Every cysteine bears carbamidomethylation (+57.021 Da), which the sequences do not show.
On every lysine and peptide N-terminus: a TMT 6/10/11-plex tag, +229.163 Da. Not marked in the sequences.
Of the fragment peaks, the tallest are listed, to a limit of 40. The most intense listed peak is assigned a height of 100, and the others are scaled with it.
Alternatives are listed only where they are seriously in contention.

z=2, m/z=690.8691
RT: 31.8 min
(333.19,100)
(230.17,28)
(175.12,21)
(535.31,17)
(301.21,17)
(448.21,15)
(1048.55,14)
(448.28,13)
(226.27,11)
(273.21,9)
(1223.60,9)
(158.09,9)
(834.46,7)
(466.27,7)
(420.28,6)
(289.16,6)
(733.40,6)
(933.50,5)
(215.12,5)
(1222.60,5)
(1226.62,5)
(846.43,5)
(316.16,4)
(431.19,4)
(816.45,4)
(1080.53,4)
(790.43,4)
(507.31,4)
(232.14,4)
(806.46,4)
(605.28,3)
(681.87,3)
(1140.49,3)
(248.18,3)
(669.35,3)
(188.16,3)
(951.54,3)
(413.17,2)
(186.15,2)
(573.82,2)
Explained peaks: 175.12 -> y1 +R, 232.14 -> y2 +G, 333.19 -> y3 +T, 448.21 -> y4 +N(deam), 846.43 -> y8, 1080.53 -> y10 +FS, 301.21 -> b1 +A, 448.28 -> b2 +F, 535.31 -> b3 +S, 733.40 -> b5 +PT, 834.46 -> b6 +T, 1048.55 -> b8 +VN(deam), 158.09 -> y1-NH3, 215.12 -> y2-NH3, 316.16 -> y3-NH3, 431.19 -> y4-NH3, 816.45 -> b6-H2O, 273.21 -> a1, 420.28 -> a2, 507.31 -> a3, 806.46 -> a6, 681.87 -> precursor-H2O²⁺, 230.17 -> whole tag
Peptide candidates:
1. AFSPTTVN(deam)TGR, probability 99%
Modified residues: deamidation on N8 | Elemental formula: C57[13C]4H98N15[15N]O20 | Theoretical neutral mass: 1379.7248 Da | Precursor error: -0.8 ppm | Intensity explained: 80% | Bond coverage: 9 of 10 | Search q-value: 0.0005 | Species: Homo sapiens | Observed mass: 1379.724 Da

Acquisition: Source species: Homo sapiens. Sample details: strain: SaOS-2; material: osteosarcoma cells; tmt mix: MST4 overexpression and empty vector control, three replicates each. Digestion enzyme: trypsin. Fragmentation by HCD; spectra measured on Orbitrap Fusion.